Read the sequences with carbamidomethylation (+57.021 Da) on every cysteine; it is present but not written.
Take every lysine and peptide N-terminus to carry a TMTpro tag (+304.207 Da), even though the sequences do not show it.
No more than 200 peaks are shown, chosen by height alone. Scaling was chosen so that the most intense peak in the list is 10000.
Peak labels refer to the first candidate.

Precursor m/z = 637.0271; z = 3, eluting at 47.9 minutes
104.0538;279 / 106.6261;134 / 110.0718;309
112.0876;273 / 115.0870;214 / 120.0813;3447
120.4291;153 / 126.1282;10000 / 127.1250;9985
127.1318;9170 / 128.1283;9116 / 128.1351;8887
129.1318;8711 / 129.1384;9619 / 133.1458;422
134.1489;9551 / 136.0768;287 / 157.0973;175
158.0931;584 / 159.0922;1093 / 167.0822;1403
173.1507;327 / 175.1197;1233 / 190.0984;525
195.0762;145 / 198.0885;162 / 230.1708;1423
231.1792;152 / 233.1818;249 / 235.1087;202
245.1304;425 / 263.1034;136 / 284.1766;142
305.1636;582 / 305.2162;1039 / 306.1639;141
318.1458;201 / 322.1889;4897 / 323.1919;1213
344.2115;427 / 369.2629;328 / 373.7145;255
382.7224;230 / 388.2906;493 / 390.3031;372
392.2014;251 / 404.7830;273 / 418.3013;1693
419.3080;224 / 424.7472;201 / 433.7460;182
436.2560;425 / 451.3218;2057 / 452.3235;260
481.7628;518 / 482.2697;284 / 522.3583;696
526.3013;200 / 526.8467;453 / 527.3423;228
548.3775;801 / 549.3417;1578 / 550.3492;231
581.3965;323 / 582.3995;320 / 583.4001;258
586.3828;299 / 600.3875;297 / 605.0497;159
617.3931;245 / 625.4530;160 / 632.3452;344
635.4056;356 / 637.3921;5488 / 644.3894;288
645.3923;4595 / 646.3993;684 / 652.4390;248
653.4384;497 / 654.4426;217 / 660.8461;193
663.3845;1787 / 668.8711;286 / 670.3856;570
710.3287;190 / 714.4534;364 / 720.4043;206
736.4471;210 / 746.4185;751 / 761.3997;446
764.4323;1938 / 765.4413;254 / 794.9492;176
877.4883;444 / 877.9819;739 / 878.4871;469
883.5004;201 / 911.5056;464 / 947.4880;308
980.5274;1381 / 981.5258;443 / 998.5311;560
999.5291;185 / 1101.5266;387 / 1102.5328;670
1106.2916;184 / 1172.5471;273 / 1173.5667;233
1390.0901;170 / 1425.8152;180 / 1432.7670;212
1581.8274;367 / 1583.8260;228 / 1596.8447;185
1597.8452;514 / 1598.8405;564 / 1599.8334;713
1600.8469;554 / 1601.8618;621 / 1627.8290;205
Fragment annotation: y(1) at 175.1197, y(2) at 322.1889, y(5) at 710.3287, y(8) at 1101.5266, y(9) at 1172.5471, b(1) 2+ at 369.2629, b(2) 2+ at 404.7830, b(4) 2+ at 526.8467, y(1)-NH3 at 158.0931, y(2)-NH3 at 305.1636, PFF internal at 392.2014, immonium R-NH3 at 112.0876, immonium F at 120.0813, immonium W at 159.0922, intact tag at 305.2162, reporter at 126.1282, reporter at 127.1250, reporter at 127.1318, reporter at 128.1283, reporter at 128.1351, reporter at 129.1318, reporter at 129.1384, reporter at 133.1458, reporter at 134.1489, y(2)-NH3 isotope at 306.1639, y(2) isotope at 323.1919
Call: KAPFFWSDFR, high, 98%
Modified residues: only the fixed ones
Molecular formula: C81[13C]14H135N17[15N]4O20
Explained intensity: 64%
Bond coverage: 6 of 9
Protein match: Sodium-driven chloride bicarbonate exchanger (Slc4a10, Q5DTL9)
Protein positions: 493-502
Measured neutral mass: 1908.059 Da
Residues the ladder does not order: P3-F4, W6-D8

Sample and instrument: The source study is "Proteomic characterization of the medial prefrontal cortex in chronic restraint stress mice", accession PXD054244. Organism of origin: Mus musculus. The digestion used trypsin. The experiment used Orbitrap Fusion Lumos as its mass spectrometer.